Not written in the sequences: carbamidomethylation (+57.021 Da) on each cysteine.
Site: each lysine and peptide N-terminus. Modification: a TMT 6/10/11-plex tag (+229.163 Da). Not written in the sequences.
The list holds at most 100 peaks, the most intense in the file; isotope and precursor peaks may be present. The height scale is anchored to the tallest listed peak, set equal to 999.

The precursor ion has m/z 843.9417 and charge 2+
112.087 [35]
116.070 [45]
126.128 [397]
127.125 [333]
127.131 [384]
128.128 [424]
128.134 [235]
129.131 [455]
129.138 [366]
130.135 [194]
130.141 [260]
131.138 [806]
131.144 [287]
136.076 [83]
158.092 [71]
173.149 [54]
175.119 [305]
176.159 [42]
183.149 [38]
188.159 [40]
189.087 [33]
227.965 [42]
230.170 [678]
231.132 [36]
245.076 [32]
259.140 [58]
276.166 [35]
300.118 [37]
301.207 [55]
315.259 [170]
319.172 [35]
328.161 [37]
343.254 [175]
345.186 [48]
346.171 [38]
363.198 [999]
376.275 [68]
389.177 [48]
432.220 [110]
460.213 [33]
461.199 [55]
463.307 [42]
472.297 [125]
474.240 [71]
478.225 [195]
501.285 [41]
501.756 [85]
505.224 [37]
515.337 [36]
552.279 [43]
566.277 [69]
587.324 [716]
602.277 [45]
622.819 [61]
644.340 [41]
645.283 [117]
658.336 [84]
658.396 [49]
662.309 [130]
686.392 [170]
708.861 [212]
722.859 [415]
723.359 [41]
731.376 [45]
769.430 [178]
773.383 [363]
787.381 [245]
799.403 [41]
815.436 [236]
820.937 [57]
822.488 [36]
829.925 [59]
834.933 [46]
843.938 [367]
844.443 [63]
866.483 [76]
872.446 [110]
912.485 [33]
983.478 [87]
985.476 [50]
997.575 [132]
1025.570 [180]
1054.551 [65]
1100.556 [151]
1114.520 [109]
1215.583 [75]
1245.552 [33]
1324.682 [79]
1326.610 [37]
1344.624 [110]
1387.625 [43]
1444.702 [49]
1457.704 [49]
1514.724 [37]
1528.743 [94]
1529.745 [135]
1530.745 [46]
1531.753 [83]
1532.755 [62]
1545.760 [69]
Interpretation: IEDVT[Formyl]PIPSDSTR
Estimated confidence: fairly confident, 90%
Also possible: -
PTMs: formylation on T5
Chemical formula: C69[13C]4H120N17[15N]O27
From protein: Small ribosomal subunit protein uS11A (RpS14a, C0HKA0)
Protein positions: 129-141
Organism: Drosophila melanogaster
Fragment matches:
y3 363.198
reporter ion 131.138
b3 587.324
intact tag 230.170
reporter ion 129.131
reporter ion 128.128
reporter ion 126.128
reporter ion 127.131
prec^2 843.938
reporter ion 129.138
reporter ion 127.125
y1 175.119
reporter ion 131.144
reporter ion 130.141
b5 815.436
reporter ion 128.134
y4 478.225
reporter ion 130.135
b7 1025.570
b1 343.254
a1 315.259
b4 686.392
y10 1100.556
a7 997.575
y6 662.309
b2 472.297
y6-NH3 645.283
y12 1344.624
y8 872.446
y9-H2O 983.478
b10 1324.682
y11 1215.583
y1-NH3 158.092
prec^2 13C 844.443
y2-NH3 259.140
y4-NH3 461.199
a4 658.396
y3-H2O 345.186
prec-H2O^2 834.933
y3-NH3 346.171
int(PSD) 300.118
y12-H2O 1326.610
R-NH3 immonium 112.087
y2 276.166
y4-H2O 460.213
int(ST) 189.087
b6 912.485
int(ED) 245.076

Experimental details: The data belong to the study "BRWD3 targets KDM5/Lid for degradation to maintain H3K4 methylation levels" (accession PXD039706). The biological material was derived from Drosophila melanogaster. Sample details: material: embryos; time: 18-24 h after egg laying; extract: anti-HA immunoprecipitation; mixed conditions: BRWD3-HA IP and Oregon-R control IP, 3 replicates each. Digestion protease: trypsin. Instrument: Orbitrap Fusion (fragmentation by HCD).